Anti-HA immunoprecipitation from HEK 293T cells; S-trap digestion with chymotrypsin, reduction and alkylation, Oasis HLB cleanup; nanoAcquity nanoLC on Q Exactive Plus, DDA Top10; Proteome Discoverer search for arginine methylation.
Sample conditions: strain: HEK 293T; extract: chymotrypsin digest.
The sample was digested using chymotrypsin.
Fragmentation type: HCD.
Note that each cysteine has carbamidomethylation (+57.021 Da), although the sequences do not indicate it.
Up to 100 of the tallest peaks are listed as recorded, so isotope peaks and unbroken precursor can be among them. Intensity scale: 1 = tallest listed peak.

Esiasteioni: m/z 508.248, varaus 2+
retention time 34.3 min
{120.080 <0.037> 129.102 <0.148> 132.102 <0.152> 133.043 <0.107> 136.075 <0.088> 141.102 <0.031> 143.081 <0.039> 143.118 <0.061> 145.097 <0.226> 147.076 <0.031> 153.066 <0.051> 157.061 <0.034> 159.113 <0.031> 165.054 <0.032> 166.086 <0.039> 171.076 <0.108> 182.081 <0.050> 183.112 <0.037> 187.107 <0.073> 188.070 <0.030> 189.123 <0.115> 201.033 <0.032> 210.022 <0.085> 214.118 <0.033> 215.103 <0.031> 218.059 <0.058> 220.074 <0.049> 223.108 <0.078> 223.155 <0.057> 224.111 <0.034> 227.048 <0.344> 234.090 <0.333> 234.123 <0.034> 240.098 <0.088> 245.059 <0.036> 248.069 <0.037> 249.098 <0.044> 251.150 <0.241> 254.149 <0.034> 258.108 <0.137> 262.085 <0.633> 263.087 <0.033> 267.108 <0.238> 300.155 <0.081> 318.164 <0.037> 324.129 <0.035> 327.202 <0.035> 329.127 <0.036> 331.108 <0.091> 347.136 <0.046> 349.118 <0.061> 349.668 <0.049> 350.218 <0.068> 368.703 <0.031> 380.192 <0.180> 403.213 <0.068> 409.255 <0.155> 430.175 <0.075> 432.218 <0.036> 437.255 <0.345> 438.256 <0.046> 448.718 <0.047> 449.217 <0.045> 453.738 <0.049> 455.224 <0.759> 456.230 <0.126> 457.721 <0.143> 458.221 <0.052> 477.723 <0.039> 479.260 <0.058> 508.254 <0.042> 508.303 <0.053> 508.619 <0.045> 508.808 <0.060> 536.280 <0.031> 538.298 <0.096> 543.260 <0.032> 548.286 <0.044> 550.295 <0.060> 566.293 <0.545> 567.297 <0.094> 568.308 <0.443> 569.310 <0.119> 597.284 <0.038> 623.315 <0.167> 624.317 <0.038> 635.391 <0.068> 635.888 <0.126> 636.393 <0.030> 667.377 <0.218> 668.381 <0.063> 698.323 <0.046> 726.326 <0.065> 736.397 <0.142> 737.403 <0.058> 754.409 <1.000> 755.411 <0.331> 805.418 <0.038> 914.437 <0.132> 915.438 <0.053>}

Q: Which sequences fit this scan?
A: TCSVLHEGL (99%)

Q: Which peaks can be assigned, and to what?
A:
- 132.102: y1
- 189.123: y2
- 318.164: y3
- 455.224: y4
- 568.308: y5
- 667.377: y6
- 754.409: y7
- 914.437: y8
- 457.721: y8++
- 262.085: b2
- 349.118: b3
- 698.323: b6
- 349.668: b6++
- 300.155: y3-H2O
- 550.295: y5-H2O
- 736.397: y7-H2O
- 368.703: y7-H2O++
- 448.718: y8-H2O++
- 331.108: b3-H2O
- 430.175: b4-H2O
- 543.260: b5-H2O
- 234.090: a2
- 159.113: int. SV-CO
- 187.107: int. SV
- 220.074: int. CS-CO
- 223.155: int. LH-CO
- 248.069: int. CS
- 249.098: int. HE-H2O
- 251.150: int. LH
- 267.108: int. HE
- 324.129: int. HEG
- 329.127: int. CSV-H2O
- 347.136: int. CSV
- 350.218: int. VLH
- 380.192: int. LHE
- 479.260: int. VLHE
- 133.043: imm C(cam)
- 263.087: b2 isotope
- 449.217: y8-H2O++ isotope
- 456.230: y4 isotope
- 458.221: y8++ isotope
- 569.310: y5 isotope
- 668.381: y6 isotope
- 737.403: y7-H2O isotope
- 755.411: y7 isotope
- 915.438: y8 isotope

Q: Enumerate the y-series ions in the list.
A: y1, y2, y3, y4, y5, y6, y7 and y8.

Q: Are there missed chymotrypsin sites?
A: 1, after L5.

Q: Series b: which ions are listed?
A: b2, b3 and b6.

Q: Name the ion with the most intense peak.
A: The signal at m/z 754.409 is annotated y7: the last 7 residues (SVLHEGL), charge 1+.